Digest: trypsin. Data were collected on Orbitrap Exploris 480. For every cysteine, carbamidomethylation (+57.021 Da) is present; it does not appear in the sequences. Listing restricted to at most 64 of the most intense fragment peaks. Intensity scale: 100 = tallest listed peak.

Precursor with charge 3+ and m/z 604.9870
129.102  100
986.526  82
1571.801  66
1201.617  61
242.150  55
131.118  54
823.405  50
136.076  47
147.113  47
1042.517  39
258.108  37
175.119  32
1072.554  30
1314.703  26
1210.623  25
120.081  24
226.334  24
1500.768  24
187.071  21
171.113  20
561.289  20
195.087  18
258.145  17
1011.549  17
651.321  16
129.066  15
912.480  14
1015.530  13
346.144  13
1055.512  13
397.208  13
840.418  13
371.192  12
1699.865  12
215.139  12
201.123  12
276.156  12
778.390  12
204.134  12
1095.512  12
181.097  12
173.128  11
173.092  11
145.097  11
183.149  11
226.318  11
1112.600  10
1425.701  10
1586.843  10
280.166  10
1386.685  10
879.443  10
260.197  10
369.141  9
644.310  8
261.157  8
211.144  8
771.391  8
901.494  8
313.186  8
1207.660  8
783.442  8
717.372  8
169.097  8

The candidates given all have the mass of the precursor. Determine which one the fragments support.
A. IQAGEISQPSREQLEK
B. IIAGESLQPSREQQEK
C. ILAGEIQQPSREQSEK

A (IQAGEISQPSREQLEK). The matched b and y ions number 10 for A, 3 for B and 3 for C.

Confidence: confident, 99%
Fragment assignments: 129.102 -> y1-H2O | 147.113 -> y1 | 242.150 -> b2 | 258.108 -> internal-AGE | 258.145 -> y2-H2O | 276.156 -> y2 | 313.186 -> b3 | 371.192 -> internal-EQL | 986.526 -> y8 | 1201.617 -> y10 | 1314.703 -> y11 | 1500.768 -> y13 | 1571.801 -> y14 | 1699.865 -> y15